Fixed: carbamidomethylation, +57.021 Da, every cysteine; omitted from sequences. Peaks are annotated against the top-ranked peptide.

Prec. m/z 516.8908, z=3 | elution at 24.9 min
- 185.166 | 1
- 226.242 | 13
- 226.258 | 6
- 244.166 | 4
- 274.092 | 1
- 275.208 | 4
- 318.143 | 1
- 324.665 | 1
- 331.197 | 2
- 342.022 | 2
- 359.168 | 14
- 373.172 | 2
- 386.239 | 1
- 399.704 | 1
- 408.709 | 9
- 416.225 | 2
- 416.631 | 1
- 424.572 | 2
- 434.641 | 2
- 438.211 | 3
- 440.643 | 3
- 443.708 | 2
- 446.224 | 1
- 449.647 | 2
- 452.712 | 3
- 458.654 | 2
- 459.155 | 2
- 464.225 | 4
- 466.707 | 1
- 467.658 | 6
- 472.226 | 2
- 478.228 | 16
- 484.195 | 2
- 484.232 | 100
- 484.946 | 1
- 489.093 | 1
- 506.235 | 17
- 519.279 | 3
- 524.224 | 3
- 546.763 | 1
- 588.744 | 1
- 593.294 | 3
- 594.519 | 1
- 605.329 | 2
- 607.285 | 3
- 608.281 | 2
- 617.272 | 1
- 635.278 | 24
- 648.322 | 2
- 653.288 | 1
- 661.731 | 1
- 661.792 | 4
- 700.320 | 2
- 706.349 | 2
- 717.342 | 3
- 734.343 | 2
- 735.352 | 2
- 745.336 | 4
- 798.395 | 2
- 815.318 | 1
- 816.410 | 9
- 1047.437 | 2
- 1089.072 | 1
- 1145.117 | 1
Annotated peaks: 275.208 y(2); 318.143 b(5)++; 324.665 y(5)++; 359.168 b(3); 373.172 int(DEK); 386.239 y(3)-H2O; 408.709 y(7)-H3PO4++; 466.707 b(8)-H3PO4++; 484.232 prec-H3PO4+++; 506.235 b(4); 519.279 y(4); 524.224 b(9)-H3PO4++; 546.763 y(9)-H3PO4++; 588.744 b(10)-H3PO4++; 607.285 a(5); 617.272 b(5)-H2O; 635.278 b(5); 648.322 y(5); 706.349 a(6); 717.342 y(6)-H3PO4; 734.343 b(6); 815.318 y(6); 816.410 y(7)-H3PO4; 1047.437 b(9)-H3PO4
Assignment: RSDFEVS[Phospho]EDEKK
Conf.: high
Calculated monoisotopic mass: 1547.6505 Da
Precursor mass error: +0.1 ppm
Neutral mass: 1547.651 Da

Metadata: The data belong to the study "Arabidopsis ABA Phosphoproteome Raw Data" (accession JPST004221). The sample material stems from Arabidopsis thaliana. Experimental condition: strain: Col-0; genotype: wild type; material: shoot; treatment: abscisic acid (ABA); dose: 50 µM; time: 90 min; extract: phosphopeptide enrichment (HAMMOC). The protein sample was treated with trypsin for digestion. Spectra from Q Exactive, fragmentation method HCD.